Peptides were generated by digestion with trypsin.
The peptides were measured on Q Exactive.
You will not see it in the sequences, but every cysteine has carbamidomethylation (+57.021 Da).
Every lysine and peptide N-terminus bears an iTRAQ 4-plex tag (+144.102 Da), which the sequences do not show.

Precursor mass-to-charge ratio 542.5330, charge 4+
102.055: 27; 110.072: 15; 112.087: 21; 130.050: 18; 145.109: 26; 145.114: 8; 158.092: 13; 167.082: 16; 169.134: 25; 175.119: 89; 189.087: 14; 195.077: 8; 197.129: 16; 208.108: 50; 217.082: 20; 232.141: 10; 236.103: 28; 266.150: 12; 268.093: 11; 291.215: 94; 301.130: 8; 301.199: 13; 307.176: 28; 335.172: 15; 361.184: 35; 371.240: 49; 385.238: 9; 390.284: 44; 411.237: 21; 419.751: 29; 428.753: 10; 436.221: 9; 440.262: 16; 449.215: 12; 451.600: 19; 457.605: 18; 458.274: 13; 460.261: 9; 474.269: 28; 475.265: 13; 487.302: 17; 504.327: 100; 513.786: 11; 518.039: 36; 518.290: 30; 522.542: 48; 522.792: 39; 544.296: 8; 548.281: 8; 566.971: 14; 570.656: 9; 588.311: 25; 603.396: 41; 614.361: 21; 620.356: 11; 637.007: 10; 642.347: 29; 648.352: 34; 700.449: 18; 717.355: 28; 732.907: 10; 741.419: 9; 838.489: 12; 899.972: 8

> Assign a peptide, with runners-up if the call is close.
SELNEIKENQRS[+79.9663]PVR
Reliability: 0.99
Other candidates: none found

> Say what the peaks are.
102.055: imm(E), 112.087: imm(R-NH3), 145.109: cleaved tag, 158.092: y1-NH3, 175.119: y1, 232.141: b1, 361.184: b2, 371.240: y3, 440.262: y4-H3PO4, 474.269: b3, 518.039: parent-H3PO4++++, 518.290: parent-H3PO4++++ M+1, 588.311: b4, 620.356: y9-H3PO4++, 717.355: b5, 741.419: y11-H3PO4++

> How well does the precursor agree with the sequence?
The calculated value is m/z 542.5332, and the resulting error is -0.4 ppm.

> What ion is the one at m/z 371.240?
The ion observed at m/z 371.240 is y3. It represents the last 3 residues (PVR), charge 1+.

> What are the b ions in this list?
b1, b2, b3, b4 and b5.

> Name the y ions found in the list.
y1 and y3.